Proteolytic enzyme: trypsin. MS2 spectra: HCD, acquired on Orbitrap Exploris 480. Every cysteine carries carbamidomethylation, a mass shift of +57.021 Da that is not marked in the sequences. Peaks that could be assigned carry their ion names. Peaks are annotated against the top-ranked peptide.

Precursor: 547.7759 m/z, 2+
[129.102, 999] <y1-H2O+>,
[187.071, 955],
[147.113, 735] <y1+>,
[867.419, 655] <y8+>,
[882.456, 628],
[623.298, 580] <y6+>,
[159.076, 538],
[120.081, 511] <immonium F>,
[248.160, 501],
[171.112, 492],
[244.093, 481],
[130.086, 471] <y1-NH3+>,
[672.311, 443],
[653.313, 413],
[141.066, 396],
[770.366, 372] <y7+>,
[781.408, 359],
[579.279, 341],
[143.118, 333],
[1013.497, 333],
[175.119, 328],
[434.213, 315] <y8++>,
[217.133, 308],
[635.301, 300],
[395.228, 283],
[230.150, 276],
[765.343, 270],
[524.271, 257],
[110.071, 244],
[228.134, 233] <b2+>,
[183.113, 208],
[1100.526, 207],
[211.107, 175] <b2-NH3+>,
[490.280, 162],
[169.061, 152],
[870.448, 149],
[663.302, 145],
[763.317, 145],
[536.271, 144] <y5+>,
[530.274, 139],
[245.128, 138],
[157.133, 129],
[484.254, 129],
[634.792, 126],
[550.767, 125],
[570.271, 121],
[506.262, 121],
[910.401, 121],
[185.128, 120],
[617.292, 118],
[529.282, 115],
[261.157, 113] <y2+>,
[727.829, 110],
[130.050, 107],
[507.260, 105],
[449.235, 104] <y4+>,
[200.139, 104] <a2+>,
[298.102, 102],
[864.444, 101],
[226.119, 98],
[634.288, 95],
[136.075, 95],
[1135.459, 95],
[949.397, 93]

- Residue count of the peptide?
  The peptide is 10 residues long.

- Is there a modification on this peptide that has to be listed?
  Negative.

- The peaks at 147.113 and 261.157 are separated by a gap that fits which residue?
  Between the peaks lies a gap of 114.044, matching asparagine (N), for which the residue mass is 114.043.

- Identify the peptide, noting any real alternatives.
  * INPFSSSTNK [99%]
Probably co-isolated: LGEGEGSMTKEEFTK, charge 3, m/z 548.26; its peaks: b2+ 171.11, y2+ 248.16, y3+ 395.23, y4+ 524.27, y5+ 653.31, y6+ 781.41, y7+ 882.46, y8+ 1013.50, y9+ 1100.53